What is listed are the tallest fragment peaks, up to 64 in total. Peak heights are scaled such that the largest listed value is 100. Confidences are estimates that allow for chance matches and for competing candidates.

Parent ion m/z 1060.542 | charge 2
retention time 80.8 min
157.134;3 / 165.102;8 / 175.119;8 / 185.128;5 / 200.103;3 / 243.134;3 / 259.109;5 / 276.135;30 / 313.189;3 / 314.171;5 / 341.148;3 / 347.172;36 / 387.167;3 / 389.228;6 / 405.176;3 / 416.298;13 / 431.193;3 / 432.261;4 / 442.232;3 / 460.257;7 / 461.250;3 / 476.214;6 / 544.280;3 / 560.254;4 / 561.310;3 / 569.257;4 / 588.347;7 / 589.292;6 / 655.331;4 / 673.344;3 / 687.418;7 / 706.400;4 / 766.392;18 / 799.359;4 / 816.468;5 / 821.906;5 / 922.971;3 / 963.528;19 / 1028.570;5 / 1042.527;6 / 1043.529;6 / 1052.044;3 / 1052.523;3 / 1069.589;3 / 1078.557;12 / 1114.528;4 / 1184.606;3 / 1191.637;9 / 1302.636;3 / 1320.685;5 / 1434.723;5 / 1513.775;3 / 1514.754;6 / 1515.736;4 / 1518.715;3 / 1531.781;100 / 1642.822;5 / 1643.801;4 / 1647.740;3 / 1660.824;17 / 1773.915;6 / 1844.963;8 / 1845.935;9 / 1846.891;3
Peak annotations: [(175.119, "y1 +R"), (416.298, "y3 +KI"), (588.347, "y5 +GD"), (687.418, "y6 +V"), (816.468, "y7 +E"), (963.528, "y8 +F"), (1078.557, "y9 +D"), (1191.637, "y10 +L"), (1320.685, "y11 +E"), (1434.723, "y12 +N"), (1531.781, "y13 +P"), (766.392, "y13 2+"), (1660.824, "y14 +E"), (1773.915, "y15 +L"), (1844.963, "y16 +A"), (922.971, "y16 2+"), (276.135, "b2 +FQ"), (347.172, "b3 +A"), (460.257, "b4 +L"), (589.292, "b5 +E"), (1042.527, "b9"), (1513.775, "y13-H2O"), (1514.754, "y13-NH3"), (1642.822, "y14-H2O"), (1643.801, "y14-NH3"), (821.906, "y14-H2O 2+"), (259.109, "b2-NH3"), (432.261, "a4"), (157.134, "AL-CO internal"), (185.128, "AL internal"), (200.103, "QA internal"), (243.134, "LE internal"), (313.189, "QAL internal"), (314.171, "ALE internal"), (341.148, "EPN internal"), (442.232, "QALE internal"), (569.257, "PNELD internal"), (1043.529, "b9 13C")]
Call: FQALEPNELDFEVGDKIR
Estimated confidence: 99%
PTMs: none | Protein's organism: Homo sapiens | Observed mass: 2119.069 Da

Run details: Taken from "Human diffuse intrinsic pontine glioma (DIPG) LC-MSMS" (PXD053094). This sample is of Homo sapiens origin. Sample conditions: material: anti-Flag immunoprecipitate from whole-cell lysate; extract: Flag affinity pull-down, SDS-PAGE gel bands. Proteolysis: trypsin. The fragmentation method was HCD, and the measurements were made on Q Exactive HF.